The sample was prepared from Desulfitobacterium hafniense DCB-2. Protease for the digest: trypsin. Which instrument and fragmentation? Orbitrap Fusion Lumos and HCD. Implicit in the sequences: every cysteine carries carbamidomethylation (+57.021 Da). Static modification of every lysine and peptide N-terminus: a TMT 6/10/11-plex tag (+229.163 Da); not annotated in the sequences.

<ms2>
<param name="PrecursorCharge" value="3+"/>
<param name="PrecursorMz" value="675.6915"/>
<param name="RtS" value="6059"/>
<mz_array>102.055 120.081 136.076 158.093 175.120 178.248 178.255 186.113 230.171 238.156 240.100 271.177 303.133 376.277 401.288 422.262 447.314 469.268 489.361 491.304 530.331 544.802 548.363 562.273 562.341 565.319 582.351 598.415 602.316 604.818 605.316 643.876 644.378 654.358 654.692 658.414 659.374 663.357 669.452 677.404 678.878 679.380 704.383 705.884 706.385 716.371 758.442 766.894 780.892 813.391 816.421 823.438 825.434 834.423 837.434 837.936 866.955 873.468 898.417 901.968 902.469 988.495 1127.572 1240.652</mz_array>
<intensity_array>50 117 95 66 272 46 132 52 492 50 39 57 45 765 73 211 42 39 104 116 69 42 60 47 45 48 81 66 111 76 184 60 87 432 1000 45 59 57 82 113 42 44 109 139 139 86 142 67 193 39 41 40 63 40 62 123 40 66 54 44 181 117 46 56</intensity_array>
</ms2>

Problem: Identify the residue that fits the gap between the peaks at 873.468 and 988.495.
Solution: Gap: 115.027 | Match: aspartate (D) | Residue mass: 115.027

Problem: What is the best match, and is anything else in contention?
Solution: M[Oxidation]YEVIRDDVEELIR (firm, 99%)

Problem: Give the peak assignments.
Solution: Imm-E = 102.055; Imm-Y = 136.076; y1-NH3 = 158.093; y1 = 175.120; cleaved tag = 230.171; y2-NH3 = 271.177; y3 = 401.288; y4 = 530.331; b3-CH4SO = 605.316; p-CH4SO(3+) = 654.358; p-CH4SO(3+) isotope = 654.692; y5 = 659.374; y11(2+) = 678.878; y11(2+) isotope = 679.380; b4-CH4SO = 704.383; y6 = 758.442; y13-NH3(2+) = 816.421; y7 = 873.468; y8 = 988.495; y9-NH3 = 1127.572; y10-NH3 = 1240.652

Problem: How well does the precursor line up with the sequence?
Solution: The theoretical value, m/z 675.6890, yields a relative error of +3.7 ppm.

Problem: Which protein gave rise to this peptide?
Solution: Site-specific DNA-methyltransferase (adenine-specific) (Dhaf_0179, B8FZG4), residues 66 to 79.